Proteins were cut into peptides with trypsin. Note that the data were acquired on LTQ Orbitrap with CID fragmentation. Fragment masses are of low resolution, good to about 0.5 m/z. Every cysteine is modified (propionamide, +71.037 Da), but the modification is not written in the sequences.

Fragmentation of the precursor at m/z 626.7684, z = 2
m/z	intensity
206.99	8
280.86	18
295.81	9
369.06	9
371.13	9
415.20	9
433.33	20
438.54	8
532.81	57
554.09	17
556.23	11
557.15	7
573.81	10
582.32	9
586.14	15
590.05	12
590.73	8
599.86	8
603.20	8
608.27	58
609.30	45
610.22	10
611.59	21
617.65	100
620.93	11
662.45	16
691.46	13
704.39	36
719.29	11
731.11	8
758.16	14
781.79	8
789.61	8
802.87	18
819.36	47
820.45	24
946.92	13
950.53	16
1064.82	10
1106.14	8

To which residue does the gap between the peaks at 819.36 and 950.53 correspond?
The step is 131.17; methionine (M) has residue mass 131.04 and matches it.

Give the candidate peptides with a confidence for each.
GMNMDAAEGQTK
Probability: 99%

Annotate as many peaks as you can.
433.33: y4, 532.81: y10(2+), 603.20: b6-NH3, 617.65: parent-H2O(2+), 691.46: b7, 704.39: y7, 819.36: y8, 950.53: y9